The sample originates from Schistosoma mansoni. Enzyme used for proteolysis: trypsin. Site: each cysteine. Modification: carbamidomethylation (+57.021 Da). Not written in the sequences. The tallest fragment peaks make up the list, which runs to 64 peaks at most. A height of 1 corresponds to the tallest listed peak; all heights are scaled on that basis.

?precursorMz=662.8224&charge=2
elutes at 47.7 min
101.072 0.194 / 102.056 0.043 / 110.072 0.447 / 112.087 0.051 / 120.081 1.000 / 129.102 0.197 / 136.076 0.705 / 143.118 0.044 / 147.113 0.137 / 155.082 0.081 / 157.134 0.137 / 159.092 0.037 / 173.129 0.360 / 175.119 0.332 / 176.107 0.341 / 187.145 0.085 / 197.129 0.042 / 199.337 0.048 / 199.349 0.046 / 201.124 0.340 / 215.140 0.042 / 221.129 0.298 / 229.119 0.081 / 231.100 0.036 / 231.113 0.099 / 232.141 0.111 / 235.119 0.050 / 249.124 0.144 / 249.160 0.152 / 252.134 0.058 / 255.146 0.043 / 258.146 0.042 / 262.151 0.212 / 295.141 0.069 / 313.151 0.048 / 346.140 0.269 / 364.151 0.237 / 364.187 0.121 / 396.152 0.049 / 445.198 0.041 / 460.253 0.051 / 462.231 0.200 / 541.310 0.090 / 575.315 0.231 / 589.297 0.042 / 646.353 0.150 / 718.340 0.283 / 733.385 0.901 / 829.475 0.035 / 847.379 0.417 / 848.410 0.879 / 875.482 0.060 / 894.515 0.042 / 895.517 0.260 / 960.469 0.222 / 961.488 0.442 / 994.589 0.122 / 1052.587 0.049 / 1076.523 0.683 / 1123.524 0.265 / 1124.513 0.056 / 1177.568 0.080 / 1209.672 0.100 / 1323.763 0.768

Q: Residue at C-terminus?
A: R = arginine.

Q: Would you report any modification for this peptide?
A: Nope.

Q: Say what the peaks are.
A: 102.06 = Imm-E | 112.09 = Imm-R-NH3 | 120.08 = Imm-F | 175.12 = y1 | 221.13 = a2 | 229.12 = internal DL | 231.11 = b2-H2O | 249.12 = b2 | 262.15 = y2 | 346.14 = b3-H2O | 364.15 = b3 | 462.23 = y4 | 575.32 = y5 | 646.35 = y6 | 733.39 = y7 | 848.41 = y8 | 961.49 = y9 | 1076.52 = y10 | 1177.57 = y11

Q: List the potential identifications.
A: FTDLDSAIAESR
Est. probability: 99%
Probably co-isolated: SLYIEEEVEGR (2+), giving 201.12 = b2 | 232.14 = y2 | 364.19 = b3 | 460.25 = y4 | 589.30 = y5 | 718.34 = y6 | 847.38 = y7 | 960.47 = y8 | 1123.52 = y9